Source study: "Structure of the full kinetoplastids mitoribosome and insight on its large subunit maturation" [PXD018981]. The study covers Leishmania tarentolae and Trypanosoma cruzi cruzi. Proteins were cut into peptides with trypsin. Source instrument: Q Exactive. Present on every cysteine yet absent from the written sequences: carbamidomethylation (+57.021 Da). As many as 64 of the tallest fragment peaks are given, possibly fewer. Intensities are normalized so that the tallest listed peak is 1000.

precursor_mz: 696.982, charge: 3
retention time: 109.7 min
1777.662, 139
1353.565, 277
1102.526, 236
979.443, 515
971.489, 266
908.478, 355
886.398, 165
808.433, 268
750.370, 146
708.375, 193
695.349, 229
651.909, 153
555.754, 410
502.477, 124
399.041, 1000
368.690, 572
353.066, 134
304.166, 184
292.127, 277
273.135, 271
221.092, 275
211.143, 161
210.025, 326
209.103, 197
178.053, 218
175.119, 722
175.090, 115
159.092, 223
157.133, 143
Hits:
* NWFRPYDMQDERFER, probability 0.90
PTMs: none
Formula: C93H129N27O27S
Share of listed intensity explained: 35%
Backbone bonds with an ion: 4 of 14
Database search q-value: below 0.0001
Species: Leishmania tarentolae
Matched peaks:
y1 175.119
y2 304.166
y5++ 368.690
b7 979.443
b10 1353.565
y13-NH3++ 886.398
a2 273.135
imm. W 159.092